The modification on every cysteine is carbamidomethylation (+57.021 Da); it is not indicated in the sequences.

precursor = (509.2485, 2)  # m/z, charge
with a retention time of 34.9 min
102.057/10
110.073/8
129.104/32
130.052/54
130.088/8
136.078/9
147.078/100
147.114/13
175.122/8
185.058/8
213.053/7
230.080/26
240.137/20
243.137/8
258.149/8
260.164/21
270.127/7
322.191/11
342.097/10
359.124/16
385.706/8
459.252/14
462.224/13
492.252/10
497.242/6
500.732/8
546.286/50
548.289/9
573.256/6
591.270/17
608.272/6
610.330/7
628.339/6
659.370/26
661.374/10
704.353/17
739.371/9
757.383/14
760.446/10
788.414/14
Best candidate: DNELSHFR, 0.99
Molecular formula: C43H64N14O15 | Explained intensity: 34% | Residues whose order the peaks leave open: D1-N2
Explained peaks: 102.06 (E immonium), 110.07 (H immonium), 175.12 (y1), 213.05 (b2-NH3), 230.08 (b2), 322.19 (y2), 342.10 (b3-NH3), 359.12 (b3), 385.71 (y6-H2O 2+), 459.25 (y3), 500.73 (precursor-NH3 2+), 546.29 (y4), 659.37 (y5), 788.41 (y6)

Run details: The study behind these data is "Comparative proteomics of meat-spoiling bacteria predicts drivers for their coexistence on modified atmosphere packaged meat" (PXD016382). Recorded for this sample: material: bacterial cells; medium: meat simulation medium; time: exponential growth phase. The peptides result from digestion with trypsin. The instrument in this experiment was Q Exactive HF-X; ions were fragmented by HCD.